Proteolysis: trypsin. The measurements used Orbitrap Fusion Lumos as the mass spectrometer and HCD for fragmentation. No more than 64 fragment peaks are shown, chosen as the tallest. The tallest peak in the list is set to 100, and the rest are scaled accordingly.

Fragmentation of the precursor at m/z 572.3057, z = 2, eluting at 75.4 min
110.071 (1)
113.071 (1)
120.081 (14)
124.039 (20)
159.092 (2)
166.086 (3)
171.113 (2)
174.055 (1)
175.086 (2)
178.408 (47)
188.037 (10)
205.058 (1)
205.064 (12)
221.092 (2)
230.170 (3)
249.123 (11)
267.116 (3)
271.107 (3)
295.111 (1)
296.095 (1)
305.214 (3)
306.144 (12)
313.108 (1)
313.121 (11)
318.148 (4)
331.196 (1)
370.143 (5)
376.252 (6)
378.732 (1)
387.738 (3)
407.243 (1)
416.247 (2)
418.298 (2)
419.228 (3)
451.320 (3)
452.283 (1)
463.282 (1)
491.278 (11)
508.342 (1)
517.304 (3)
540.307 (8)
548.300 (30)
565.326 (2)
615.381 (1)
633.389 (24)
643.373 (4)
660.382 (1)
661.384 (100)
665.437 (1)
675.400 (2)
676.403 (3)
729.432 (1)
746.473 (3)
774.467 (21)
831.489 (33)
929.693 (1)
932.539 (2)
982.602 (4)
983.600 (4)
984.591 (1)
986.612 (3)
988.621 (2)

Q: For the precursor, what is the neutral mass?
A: Take the m/z, subtract 1.00728, multiply what remains by 2, and you get 1142.597 Da.

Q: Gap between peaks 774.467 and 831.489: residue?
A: Taking the difference yields 57.022, in agreement with glycine (G), residue mass 57.021.

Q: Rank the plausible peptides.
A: (tmtpro)-ADGLLGM(ox)F (prob. 99%)

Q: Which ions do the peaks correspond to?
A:
mz,ion
166.086,y1
313.121,y2
370.143,y3
376.252,b1
491.278,b2
548.300,b3
661.384,b4
774.467,b5
831.489,b6
249.123,y2-CH4SO
295.111,y2-H2O
306.144,y3-CH4SO
419.228,y4-CH4SO
643.373,b4-H2O
463.282,a2
633.389,a4
746.473,a5
540.307,parent-CH4SO^2+
171.113,internal GL
205.064,internal GM(ox)
318.148,internal LGM(ox)
120.081,imm. F
305.214,intact tag

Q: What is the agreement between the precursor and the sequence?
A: The calculated m/z is 572.3056, so the error is +0.2 ppm.